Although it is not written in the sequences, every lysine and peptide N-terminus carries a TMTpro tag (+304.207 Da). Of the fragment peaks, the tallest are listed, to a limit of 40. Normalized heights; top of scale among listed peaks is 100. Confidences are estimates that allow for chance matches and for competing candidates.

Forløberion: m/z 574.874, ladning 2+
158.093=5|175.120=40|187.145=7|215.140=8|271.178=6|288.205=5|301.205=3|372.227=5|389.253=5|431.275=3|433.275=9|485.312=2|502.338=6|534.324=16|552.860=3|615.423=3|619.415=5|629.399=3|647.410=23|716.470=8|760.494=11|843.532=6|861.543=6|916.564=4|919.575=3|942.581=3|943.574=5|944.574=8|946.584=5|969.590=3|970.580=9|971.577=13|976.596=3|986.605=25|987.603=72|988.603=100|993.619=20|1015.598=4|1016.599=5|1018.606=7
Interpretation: QTIITLR (99%)
Formula: C45[13C]7H94N12[15N]2O14
Intensity explained: 34%
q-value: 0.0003
Protein match: Ras GTPase-activating-like protein IQGAP2 (Iqgap2, Q3UQ44)
Organism: Mus musculus
Order not shown by the fragments: none
Peak identities:
158.093=5 y1-NH3+|175.120=40 y1+|187.145=7 ?|215.140=8 ?|271.178=6 y2-NH3+|288.205=5 y2+|301.205=3 ?|372.227=5 y3-NH3+|389.253=5 y3+|431.275=3 ?|433.275=9 b1+|485.312=2 y4-NH3+|502.338=6 y4+|534.324=16 b2+|552.860=3 ?|615.423=3 y5+|619.415=5 a3+|629.399=3 b3-H2O+|647.410=23 b3+|716.470=8 y6+|760.494=11 b4+|843.532=6 b5-H2O+|861.543=6 b5+|916.564=4 ?|919.575=3 ?|942.581=3 ?|943.574=5 ?|944.574=8 ?|946.584=5 ?|969.590=3 ?|970.580=9 ?|971.577=13 ?|976.596=3 ?|986.605=25 ?|987.603=72 ?|988.603=100 ?|993.619=20 ?|1015.598=4 ?|1016.599=5 ?|1018.606=7 ?

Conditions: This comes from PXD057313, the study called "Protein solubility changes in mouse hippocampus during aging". Sample from Mus musculus. Sample details: run type: fraction series; material: hippocampus; fraction: 1. The protease used was trypsin. Precursors were fragmented using HCD; instrument: Orbitrap Exploris 480.